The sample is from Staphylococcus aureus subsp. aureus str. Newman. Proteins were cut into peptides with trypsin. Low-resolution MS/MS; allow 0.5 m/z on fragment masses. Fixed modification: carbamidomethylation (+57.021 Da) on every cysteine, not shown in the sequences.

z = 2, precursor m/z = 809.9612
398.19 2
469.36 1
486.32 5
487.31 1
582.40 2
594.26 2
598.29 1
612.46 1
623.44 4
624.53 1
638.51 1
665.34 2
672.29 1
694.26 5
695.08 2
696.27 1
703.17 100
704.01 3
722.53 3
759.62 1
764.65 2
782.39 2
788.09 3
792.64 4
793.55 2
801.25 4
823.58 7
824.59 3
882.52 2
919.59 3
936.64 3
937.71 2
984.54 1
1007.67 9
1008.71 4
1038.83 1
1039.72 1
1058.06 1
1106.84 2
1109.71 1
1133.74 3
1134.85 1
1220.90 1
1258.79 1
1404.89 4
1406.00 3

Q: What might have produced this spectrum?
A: TIPSNVAITVHPELK
Probability correct: 99%

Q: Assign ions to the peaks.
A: 486.32 = y4; 487.31 = y4 iso1; 623.44 = y5; 624.53 = y5 iso1; 703.17 = y13++; 722.53 = y6; 801.25 = prec-H2O++; 823.58 = y7; 824.59 = y7 iso1; 919.59 = y8-NH3; 936.64 = y8; 937.71 = y8 iso1; 1007.67 = y9; 1008.71 = y9 iso1; 1133.74 = b11; 1134.85 = b11 iso1; 1404.89 = y13; 1406.00 = y13 iso1

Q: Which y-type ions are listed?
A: y4, y5, y6, y7, y8, y9 and y13.

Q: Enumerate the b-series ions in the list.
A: b11.

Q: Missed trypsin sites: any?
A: Zero.